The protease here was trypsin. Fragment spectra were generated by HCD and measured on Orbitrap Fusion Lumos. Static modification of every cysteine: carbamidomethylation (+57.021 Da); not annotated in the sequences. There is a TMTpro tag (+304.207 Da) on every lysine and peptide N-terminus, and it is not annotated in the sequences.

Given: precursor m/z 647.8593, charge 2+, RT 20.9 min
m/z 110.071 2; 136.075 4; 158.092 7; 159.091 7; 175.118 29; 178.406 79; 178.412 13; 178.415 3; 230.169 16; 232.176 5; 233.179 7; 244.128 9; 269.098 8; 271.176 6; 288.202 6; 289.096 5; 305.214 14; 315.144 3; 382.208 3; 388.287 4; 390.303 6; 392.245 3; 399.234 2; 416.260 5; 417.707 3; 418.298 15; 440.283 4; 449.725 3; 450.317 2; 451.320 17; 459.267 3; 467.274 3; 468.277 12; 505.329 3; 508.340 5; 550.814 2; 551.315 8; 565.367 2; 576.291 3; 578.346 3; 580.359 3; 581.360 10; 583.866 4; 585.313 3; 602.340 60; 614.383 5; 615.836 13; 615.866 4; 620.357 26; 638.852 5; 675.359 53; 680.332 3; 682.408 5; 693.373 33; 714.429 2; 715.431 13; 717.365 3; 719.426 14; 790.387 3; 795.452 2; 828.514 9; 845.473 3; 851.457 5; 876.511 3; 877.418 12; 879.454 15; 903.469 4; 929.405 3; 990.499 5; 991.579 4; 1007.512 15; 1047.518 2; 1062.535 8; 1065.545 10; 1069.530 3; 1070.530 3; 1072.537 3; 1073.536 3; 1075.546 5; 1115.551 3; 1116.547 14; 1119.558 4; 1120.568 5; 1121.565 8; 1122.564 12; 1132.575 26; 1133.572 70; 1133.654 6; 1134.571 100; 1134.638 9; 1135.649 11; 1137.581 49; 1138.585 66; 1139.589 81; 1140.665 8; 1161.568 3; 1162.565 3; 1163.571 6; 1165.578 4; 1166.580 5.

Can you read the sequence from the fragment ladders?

With a charge of 2+, the precursor at m/z 647.8593 amounts to 1293.704 Da as a neutral molecule.

y ladder, read from the C-terminal end, beginning with water plus a proton (19.018):
y1 175.118: +156.100 = R
y2 288.202: +113.084 = L/I
y3 416.260: +128.058 = Q
y4 576.291: +160.031 = C(+57.02)
y5 675.359: +99.068 = V
y6 790.387: +115.028 = D
y7 877.418: +87.031 = S
Difference between MH+ and the last y ion: 417.29 = L/I with the terminal +304.21

Series: b; read from: N-terminus; start: a proton (1.007):
b1 418.298: +417.291 = L/I with the terminal +304.21
b2 505.329: +87.031 = S
b3 620.357: +115.028 = D
b4 719.426: +99.069 = V
b5 879.454: +160.028 = C(+57.02)
b6 1007.512: +128.058 = Q
From the end of the b ladder to the whole peptide (MH+, less water): 269.19 = a mass that would fit L/I + R

The assignment is LSDVCQLR, and calculation gives its mass as 1293.704 Da. The masses do not tell L from I, so that choice is not read from the ladders.

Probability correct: 99%
Assigned peaks:
158.092 → y1-NH3
175.118 → y1
271.176 → y2-NH3
288.202 → y2
305.214 → tag ion
390.303 → a1
399.234 → y3-NH3
416.260 → y3
418.298 → b1
505.329 → b2
576.291 → y4
602.340 → b3-H2O
620.357 → b3
638.852 → prec-H2O(2+)
675.359 → y5
719.426 → b4
790.387 → y6
851.457 → a5
877.418 → y7
879.454 → b5
1007.512 → b6